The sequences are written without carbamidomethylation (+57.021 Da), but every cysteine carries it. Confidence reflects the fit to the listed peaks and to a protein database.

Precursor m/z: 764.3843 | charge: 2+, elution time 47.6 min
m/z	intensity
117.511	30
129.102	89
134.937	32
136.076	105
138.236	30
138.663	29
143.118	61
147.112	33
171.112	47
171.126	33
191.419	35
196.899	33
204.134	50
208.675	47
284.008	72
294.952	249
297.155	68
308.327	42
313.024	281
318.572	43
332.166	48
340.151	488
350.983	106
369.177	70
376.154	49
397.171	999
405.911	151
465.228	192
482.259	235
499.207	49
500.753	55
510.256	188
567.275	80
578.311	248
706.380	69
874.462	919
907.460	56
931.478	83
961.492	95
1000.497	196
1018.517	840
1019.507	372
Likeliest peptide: [Gln->pyro-Glu]-QDLGLGSPAQLSSSGK
Conf.: high
Mods: cyclisation to pyroglutamate on the N-terminus | Molecular formula: C64H106N18O25 | Monoisotopic mass: 1526.7577 Da | Precursor mass error: -2.4 ppm | Intensity explained: 72% | Organism: Homo sapiens | Precursor neutral mass: 1526.754 Da
Annotated peaks: 397.17 is b4, 874.46 is y9, 1018.52 is y11, 340.15 is b3, 578.31 is y6, 482.26 is a5, 1000.50 is y11-H2O, 465.23 is y5, 510.26 is b5, 961.49 is y10, 129.10 is y1-H2O, 567.28 is b6, 369.18 is a4, 706.38 is y7, 297.16 is internal PAQ, 143.12 is internal LG-CO, 500.75 is y11-H2O++, 204.13 is y2, 171.11 is internal LG, 147.11 is y1

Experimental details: Source organism: Homo sapiens. The protein sample was treated with trypsin for digestion. Ions fragmented via HCD.